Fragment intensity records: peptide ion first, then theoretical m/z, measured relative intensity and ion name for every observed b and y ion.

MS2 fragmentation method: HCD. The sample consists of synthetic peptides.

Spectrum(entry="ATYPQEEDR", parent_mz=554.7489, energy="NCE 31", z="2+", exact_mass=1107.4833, peakList=[(173.09,7,"b2"),(175.12,5,"y1"),(290.15,5,"y2"),(336.16,1,"b3"),(338.65,1,"y5^2+"),(387.17,80,"y6^2+"),(419.19,3,"y3"),(468.71,32,"y7^2+"),(548.23,9,"y4"),(676.29,11,"y5"),(773.34,100,"y6"),(936.41,17,"y7"),(1037.45,1,"y8")])

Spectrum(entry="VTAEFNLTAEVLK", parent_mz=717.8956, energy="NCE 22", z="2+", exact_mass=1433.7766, peakList=[(147.11,15,"y1"),(201.12,62,"b2"),(260.20,20,"y2"),(272.16,5,"b3"),(359.27,15,"y3"),(401.20,45,"b4"),(488.31,15,"y4"),(517.80,8,"y9^2+"),(548.27,21,"b5"),(559.34,25,"y5"),(617.84,47,"y11^2+"),(660.39,67,"y6"),(662.31,11,"b6"),(668.36,40,"y12^2+"),(773.48,34,"y7"),(775.40,16,"b7"),(876.45,4,"b8"),(887.52,80,"y8"),(947.48,5,"b9"),(1034.59,100,"y9"),(1076.53,7,"b10"),(1163.63,48,"y10"),(1175.59,7,"b11"),(1234.67,95,"y11"),(1288.68,6,"b12"),(1335.72,11,"y12")])

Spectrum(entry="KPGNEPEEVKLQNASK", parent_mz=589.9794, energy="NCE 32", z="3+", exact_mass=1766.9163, peakList=[(147.11,34,"y1"),(226.15,8,"b2"),(234.14,21,"y2"),(305.18,9,"y3"),(394.73,18,"y7^2+"),(419.22,13,"y4"),(444.27,27,"y8^2+"),(526.26,30,"b5"),(547.28,60,"y5"),(611.33,7,"b11^2+"),(621.84,34,"y11^2+"),(660.37,61,"y6"),(732.38,7,"b13^2+"),(752.36,17,"b7"),(771.89,34,"y14^2+"),(788.46,36,"y7"),(820.42,100,"y15^2+"),(881.40,41,"b8"),(887.53,10,"y8"),(980.47,38,"b9"),(1242.67,18,"y11")])

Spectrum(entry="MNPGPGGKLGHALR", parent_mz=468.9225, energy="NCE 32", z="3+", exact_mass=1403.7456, peakList=[(175.12,17,"y1"),(246.09,25,"b2"),(248.65,4,"y4^2+"),(277.16,3,"y5^2+"),(288.20,3,"y2"),(359.24,7,"y3"),(397.75,3,"y7^2+"),(426.26,6,"y8^2+"),(454.77,13,"y9^2+"),(496.30,5,"y4"),(497.22,1,"b5"),(503.30,93,"y10^2+"),(531.81,100,"y11^2+"),(553.32,31,"y5"),(580.34,91,"y12^2+"),(637.36,2,"y13^2+"),(666.40,26,"y6"),(794.50,4,"y7"),(851.52,8,"y8"),(908.54,13,"y9"),(1005.60,6,"y10"),(1062.62,6,"y11")])

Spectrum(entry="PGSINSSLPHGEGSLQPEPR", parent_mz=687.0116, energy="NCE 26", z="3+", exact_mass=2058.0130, peakList=[(155.08,54,"b2"),(175.12,21,"y1"),(242.11,43,"b3"),(272.17,74,"y2"),(355.20,23,"b4"),(469.24,11,"b5"),(495.75,26,"b10^2+"),(498.27,41,"y4"),(535.27,14,"y10^2+"),(588.79,27,"b12^2+"),(603.80,10,"y11^2+"),(617.30,27,"b13^2+"),(626.33,27,"y5"),(652.32,100,"y12^2+"),(660.81,33,"b14^2+"),(756.39,15,"b8"),(781.38,39,"b16^2+"),(795.90,39,"y15^2+"),(852.92,82,"y16^2+"),(883.46,22,"y8"),(894.43,30,"b18^2+"),(952.98,39,"y18^2+"),(981.49,76,"y19^2+"),(1069.53,53,"y10"),(1303.64,20,"y12")])

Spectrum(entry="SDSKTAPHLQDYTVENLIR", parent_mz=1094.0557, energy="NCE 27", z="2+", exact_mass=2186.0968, peakList=[(175.12,19,"y1"),(515.33,16,"y4"),(519.24,11,"b5"),(590.28,74,"b6"),(644.37,9,"y5"),(687.33,8,"b7"),(799.42,23,"y13^2+"),(824.39,11,"b8"),(844.49,8,"y7"),(885.46,10,"y15^2+"),(937.47,14,"b9"),(993.03,100,"y17^2+"),(1007.55,32,"y8"),(1065.53,18,"b10"),(1122.58,19,"y9"),(1180.56,21,"b11"),(1250.64,24,"y10"),(1343.62,8,"b12"),(1363.72,12,"y11"),(1597.83,85,"y13"),(1668.87,9,"y14")])

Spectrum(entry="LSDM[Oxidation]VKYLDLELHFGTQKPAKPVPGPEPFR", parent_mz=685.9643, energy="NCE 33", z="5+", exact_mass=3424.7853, peakList=[(175.12,21,"y1"),(201.12,33,"b2"),(210.12,7,"y3^2+"),(316.15,8,"b3"),(322.19,5,"y2"),(323.17,41,"y5^2+"),(351.68,2,"y6^2+"),(400.21,100,"y7^2+"),(419.24,83,"y3"),(431.24,6,"y12^3+"),(449.74,1,"y8^2+"),(463.19,9,"b4"),(483.75,1,"b8^2+"),(498.27,12,"y9^2+"),(541.27,7,"b9^2+"),(548.28,13,"y4"),(550.31,3,"y15^3+"),(593.30,2,"b15^3+"),(597.84,3,"y11^2+"),(645.34,31,"y5"),(646.36,35,"y12^2+"),(662.33,4,"b11^2+"),(664.03,14,"y18^3+"),(701.72,6,"y19^3+"),(702.36,46,"y6"),(710.41,5,"y13^2+"),(712.37,2,"b18^3+"),(744.74,6,"y20^3+"),(768.40,4,"b20^3+"),(782.43,8,"y21^3+"),(787.40,8,"b13^2+"),(799.41,85,"y7"),(811.09,5,"b21^3+"),(820.77,8,"y22^3+"),(843.45,5,"b22^3+"),(853.47,13,"y16^2+"),(858.47,7,"y23^3+"),(860.93,4,"b14^2+"),(876.47,8,"b23^3+"),(898.48,7,"y8"),(912.82,4,"y24^3+"),(927.01,11,"y17^2+"),(966.50,3,"b8"),(995.53,42,"y9"),(995.54,42,"y18^2+"),(1081.52,8,"b9"),(1291.72,4,"y12"),(1323.65,6,"b11")])

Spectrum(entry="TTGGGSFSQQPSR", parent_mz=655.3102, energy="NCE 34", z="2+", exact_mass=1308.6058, peakList=[(203.10,28,"b2"),(260.12,2,"b3"),(262.15,5,"y2"),(317.15,2,"b4"),(359.20,78,"y3"),(487.26,17,"y4"),(554.26,4,"y11^2+"),(604.79,4,"y12^2+"),(608.27,2,"b7"),(615.32,20,"y5"),(702.35,59,"y6"),(849.42,38,"y7"),(936.45,20,"y8"),(993.47,22,"y9"),(1050.50,24,"y10"),(1107.52,100,"y11"),(1208.57,3,"y12")])

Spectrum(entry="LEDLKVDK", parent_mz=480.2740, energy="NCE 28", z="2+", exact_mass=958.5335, peakList=[(147.11,10,"y1"),(243.13,34,"b2"),(262.14,7,"y2"),(301.70,2,"y5^2+"),(358.16,17,"b3"),(359.21,9,"y6^2+"),(361.21,11,"y3"),(407.22,1,"b7^2+"),(423.73,14,"y7^2+"),(489.30,13,"y4"),(599.34,1,"b5"),(602.39,19,"y5"),(698.41,4,"b6"),(717.41,100,"y6"),(813.44,11,"b7"),(846.46,62,"y7")])